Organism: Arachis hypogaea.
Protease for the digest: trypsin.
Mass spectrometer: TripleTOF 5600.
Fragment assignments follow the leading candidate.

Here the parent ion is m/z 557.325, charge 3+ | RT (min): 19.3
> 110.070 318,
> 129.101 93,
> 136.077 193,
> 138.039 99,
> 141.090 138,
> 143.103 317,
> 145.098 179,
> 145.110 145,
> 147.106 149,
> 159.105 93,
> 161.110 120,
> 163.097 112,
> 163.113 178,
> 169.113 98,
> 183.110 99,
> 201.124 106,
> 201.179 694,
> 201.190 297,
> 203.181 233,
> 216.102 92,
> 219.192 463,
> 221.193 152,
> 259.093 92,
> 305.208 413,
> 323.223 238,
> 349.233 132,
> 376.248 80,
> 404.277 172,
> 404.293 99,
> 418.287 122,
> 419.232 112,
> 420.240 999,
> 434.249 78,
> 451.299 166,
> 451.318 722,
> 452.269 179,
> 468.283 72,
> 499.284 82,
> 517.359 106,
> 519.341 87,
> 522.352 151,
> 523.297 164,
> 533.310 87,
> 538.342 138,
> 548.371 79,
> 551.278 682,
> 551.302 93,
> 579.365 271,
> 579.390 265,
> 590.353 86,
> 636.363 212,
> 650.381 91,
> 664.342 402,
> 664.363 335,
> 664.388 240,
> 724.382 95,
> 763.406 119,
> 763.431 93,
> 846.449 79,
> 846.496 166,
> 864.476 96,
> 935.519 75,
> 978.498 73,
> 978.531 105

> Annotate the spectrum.
420.240 -> b1 | 451.318 -> y1 | 522.352 -> y2 | 551.278 -> b2 | 636.363 -> a3 | 664.363 -> b3 | 763.431 -> b4 | 864.476 -> b5 | 978.531 -> b6

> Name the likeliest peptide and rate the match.
1. (itraq8)-DMIVTNLGAK(itraq8): 0.99

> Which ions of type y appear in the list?
y1 and y2.